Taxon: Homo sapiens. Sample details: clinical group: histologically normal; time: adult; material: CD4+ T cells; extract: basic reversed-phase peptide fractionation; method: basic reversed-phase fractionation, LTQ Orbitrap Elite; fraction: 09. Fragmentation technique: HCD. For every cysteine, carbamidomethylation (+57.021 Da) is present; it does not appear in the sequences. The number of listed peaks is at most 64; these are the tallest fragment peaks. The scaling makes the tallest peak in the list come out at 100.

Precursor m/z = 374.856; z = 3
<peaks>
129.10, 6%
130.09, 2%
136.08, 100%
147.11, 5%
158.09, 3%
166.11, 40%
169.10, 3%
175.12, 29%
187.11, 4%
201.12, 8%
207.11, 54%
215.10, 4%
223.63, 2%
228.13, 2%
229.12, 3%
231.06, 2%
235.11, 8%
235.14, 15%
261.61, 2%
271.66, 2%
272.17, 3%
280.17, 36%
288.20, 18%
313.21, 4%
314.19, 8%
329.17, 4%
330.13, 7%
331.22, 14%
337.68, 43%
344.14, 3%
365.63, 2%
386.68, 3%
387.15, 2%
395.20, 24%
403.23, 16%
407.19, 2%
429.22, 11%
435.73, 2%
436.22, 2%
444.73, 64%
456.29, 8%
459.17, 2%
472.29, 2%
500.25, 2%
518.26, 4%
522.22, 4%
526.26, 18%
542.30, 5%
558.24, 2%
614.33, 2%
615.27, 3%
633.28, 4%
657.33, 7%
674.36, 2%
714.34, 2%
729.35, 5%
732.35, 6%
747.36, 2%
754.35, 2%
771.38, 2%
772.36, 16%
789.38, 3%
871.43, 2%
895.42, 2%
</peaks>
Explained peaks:
136.08: imm(Y)
158.09: y1-17
166.11: y2^2
175.12: y1
187.11: internal-VD-28
201.12: internal-DL-28
207.11: a2
215.10: internal-VD
223.63: y3^2
229.12: internal-DL
231.06: internal-DD
235.11: b2
271.66: y4-17^2
280.17: y4^2
313.21: y2-18
314.19: y2-17
329.17: y5-17^2
330.13: internal-VDD
331.22: y2
337.68: y5^2
344.14: internal-DDL
386.68: y6-17^2
395.20: y6^2
429.22: y3-17
435.73: y7-18^2
436.22: y7-17^2
444.73: y7^2
459.17: internal-DDLD
500.25: internal-DLDR
526.26: y8^2
542.30: y4-17
657.33: y5-17
674.36: y5
771.38: y6-18
772.36: y6-17
789.38: y6
871.43: y7-17
Possible identities:
* AYVDDLDRR: very high
Theoretical neutral mass: 1121.5465 Da | Share of listed intensity explained: 81% | Bond coverage: 8 of 8